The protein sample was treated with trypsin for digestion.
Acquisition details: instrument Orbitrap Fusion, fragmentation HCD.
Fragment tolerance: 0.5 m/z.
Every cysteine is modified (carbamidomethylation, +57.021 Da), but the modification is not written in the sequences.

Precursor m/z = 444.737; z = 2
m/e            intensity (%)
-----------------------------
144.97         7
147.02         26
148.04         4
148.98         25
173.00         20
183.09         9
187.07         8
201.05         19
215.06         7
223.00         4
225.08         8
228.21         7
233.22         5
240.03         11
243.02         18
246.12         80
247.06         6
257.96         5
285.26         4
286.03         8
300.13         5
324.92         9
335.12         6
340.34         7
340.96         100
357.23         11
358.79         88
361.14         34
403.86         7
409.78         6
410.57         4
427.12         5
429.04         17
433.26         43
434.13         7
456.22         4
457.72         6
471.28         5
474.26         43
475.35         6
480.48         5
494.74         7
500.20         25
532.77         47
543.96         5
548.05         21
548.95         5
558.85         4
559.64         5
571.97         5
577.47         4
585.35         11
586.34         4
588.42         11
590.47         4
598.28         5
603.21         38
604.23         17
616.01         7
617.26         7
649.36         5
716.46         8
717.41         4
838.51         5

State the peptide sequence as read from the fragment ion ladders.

Given a precursor m/z of 444.737 and a charge of 2+, the neutral mass equals 887.459 Da.

y ladder, read from the C-terminal end, beginning with water plus a proton (19.018):
y1 147.02: +128.00 = K/Q
y2 246.12: +99.10 = V
y3 361.14: +115.02 = D
y4 474.26: +113.12 = L/I
y5 603.21: +128.95 = E
y6 716.46: +113.25 = L/I
From the final y ion to the full peptide (MH+): 172.01 = possibly A + T, or D + G

The b ions, taken from the N-terminus, build up from a proton (1.007):
b2 173.00: +171.99 = possibly A + T, or D + G
b3 286.03: +113.03 = L/I

Together the steps give [171.99]LELDV(K/Q), with each open stretch written as its mass. Mass does not tell L from I, so L stands for either.

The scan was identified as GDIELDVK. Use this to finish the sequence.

GD accounts for the 171.99 gap (calc. 172.048).
The peptide's calculated mass is 887.460 Da.

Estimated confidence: 99%
Fragment annotation: 358.79 (y6(2+)); 246.12 (y2); 474.26 (y4); 603.21 (y5); 361.14 (y3); 147.02 (y1); 500.20 (a5); 173.00 (b2); 604.23 (y5 isotope); 585.35 (y5-H2O); 286.03 (b3); 716.46 (y6); 144.97 (a2); 475.35 (y4 isotope); 717.41 (y6 isotope); 456.22 (y4-H2O)